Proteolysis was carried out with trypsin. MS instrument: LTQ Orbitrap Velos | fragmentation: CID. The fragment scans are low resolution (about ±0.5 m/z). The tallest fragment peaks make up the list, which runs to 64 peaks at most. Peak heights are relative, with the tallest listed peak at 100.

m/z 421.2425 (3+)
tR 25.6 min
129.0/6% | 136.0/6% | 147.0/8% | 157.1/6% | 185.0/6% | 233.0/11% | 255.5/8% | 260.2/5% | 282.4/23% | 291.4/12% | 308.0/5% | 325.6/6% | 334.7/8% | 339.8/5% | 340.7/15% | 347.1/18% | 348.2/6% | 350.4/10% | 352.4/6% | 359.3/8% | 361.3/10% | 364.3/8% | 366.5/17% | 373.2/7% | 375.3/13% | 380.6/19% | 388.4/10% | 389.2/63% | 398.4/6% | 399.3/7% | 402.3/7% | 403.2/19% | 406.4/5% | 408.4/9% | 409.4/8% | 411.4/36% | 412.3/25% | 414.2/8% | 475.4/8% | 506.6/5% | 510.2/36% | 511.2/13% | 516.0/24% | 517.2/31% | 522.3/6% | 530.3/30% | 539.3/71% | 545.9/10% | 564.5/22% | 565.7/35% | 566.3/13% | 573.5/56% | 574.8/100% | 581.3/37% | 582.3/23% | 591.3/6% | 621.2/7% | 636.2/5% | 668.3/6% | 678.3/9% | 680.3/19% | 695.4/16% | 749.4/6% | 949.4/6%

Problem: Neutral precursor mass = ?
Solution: 1260.706 Da, i.e. (m/z − 1.00728) × 3.

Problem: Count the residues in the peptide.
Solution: 11 amino acid residues.

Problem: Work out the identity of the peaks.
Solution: 147.0 (y1 +K), 260.2 (y2 +I), 388.4 (y3 +Q), 517.2 (y4 +E), 680.3 (y5 +Y), 340.7 (y5++), 949.4 (y8 +PAT), 475.4 (y8++), 539.3 (y9++ +K), 574.8 (y10++ +A), 185.0 (b2 +LA), 373.2 (b7++), 129.0 (y1-H2O), 530.3 (y9-H2O++), 364.3 (b7-H2O++), 136.0 (imm(Y))

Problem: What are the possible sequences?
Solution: LAKPATYEQIK (prob. 0.99)

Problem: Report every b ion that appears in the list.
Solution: b2 and b7.